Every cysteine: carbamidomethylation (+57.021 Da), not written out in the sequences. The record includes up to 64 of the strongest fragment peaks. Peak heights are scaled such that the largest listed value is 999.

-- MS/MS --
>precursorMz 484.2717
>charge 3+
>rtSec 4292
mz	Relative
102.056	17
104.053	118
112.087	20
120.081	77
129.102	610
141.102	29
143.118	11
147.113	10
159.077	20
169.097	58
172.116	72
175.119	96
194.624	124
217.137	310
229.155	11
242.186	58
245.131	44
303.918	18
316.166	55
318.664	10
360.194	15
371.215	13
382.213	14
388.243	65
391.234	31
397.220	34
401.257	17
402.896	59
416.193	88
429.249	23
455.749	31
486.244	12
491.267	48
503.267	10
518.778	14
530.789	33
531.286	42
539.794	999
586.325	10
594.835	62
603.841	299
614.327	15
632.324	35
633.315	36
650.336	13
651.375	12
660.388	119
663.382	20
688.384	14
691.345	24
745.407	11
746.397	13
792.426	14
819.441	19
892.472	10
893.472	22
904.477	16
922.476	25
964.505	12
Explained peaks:
175.119 → y1
388.243 → y3
194.624 → y3++
503.267 → y4
650.336 → y5
382.213 → y6++
455.749 → y7++
491.267 → y8++
539.794 → y9++
603.841 → y10++
402.896 → y10+++
660.388 → y11++
245.131 → b2
688.384 → b6
371.215 → y3-NH3
486.244 → y4-NH3
632.324 → y5-H2O
633.315 → y5-NH3
745.407 → y6-H2O
746.397 → y6-NH3
892.472 → y7-H2O
893.472 → y7-NH3
964.505 → y8-NH3
530.789 → y9-H2O++
531.286 → y9-NH3++
594.835 → y10-H2O++
651.375 → y11-H2O++
217.137 → a2
141.102 → internal PA-CO
169.097 → internal PA
242.186 → internal LK
316.166 → internal PAF
429.249 → internal PAFI
691.345 → internal PAFIFD
104.053 → Imm-M
112.087 → Imm-R-NH3
120.081 → Imm-F
Best candidate: MLKPAFIFDGRR, probability 99%
PTMs: none; Elemental formula: C67H107N19O15S; Calculated mass: 1449.7915 Da; Mass error: +1.2 ppm; Protein: UDP-glucose 6-dehydrogenase (Ugdh, O70475); Protein positions: 432-443; Stretches of unproven order: G10-R11

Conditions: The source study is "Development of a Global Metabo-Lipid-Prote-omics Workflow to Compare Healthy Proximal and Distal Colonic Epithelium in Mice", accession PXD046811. Taxonomy: Mus musculus. Recorded for this sample: genotype: wild type; health: healthy. The protease here was trypsin. Which instrument and fragmentation? Q Exactive HF-X and HCD.